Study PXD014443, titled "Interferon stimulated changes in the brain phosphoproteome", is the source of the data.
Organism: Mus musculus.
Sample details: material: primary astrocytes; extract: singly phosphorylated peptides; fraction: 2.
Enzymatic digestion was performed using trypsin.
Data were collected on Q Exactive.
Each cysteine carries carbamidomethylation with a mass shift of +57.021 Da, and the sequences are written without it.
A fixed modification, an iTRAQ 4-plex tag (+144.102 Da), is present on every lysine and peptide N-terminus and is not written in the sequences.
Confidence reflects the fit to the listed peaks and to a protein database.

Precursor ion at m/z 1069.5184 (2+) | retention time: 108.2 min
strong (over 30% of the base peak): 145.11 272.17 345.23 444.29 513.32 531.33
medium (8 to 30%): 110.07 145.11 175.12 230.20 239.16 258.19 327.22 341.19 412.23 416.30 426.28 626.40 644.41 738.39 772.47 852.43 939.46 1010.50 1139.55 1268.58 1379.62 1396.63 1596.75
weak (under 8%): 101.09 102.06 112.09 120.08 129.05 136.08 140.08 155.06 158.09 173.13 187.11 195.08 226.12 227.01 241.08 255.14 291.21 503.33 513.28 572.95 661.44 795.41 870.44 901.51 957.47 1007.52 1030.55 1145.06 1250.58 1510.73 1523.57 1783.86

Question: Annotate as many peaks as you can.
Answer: 102.06 is E immonium, 112.09 is R-NH3 immonium, 145.11 is tag ion, 158.09 is y1-NH3+, 175.12 is y1+, 187.11 is int SV, 226.12 is int PQ, 230.20 is a1+, 255.14 is y2-NH3+, 258.19 is b1+, 272.17 is y2+, 327.22 is b2-H2O+, 341.19 is y3-H3PO4+, 345.23 is b2+, 412.23 is y4-H3PO4+, 416.30 is a3+, 426.28 is b3-H2O+, 444.29 is b3+, 503.33 is a4+, 513.28 is y5-H3PO4+, 513.32 is b4-H2O+, 531.33 is b4+, 626.40 is b5-H2O+, 644.41 is b5+, 738.39 is y7-H3PO4+, 772.47 is b6+, 795.41 is y8-H3PO4+, 852.43 is y9-H3PO4+, 901.51 is b7+, 939.46 is y10-H3PO4+, 1010.50 is y11-H3PO4+, 1030.55 is b8+, 1139.55 is y12-H3PO4+, 1268.58 is y13-H3PO4+, 1596.75 is y16-H3PO4+

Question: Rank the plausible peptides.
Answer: ISVSLQEEASGGPQTAS(ph)PR
Estimated confidence: confident
Competing matches: none

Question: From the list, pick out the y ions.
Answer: y1 and y2.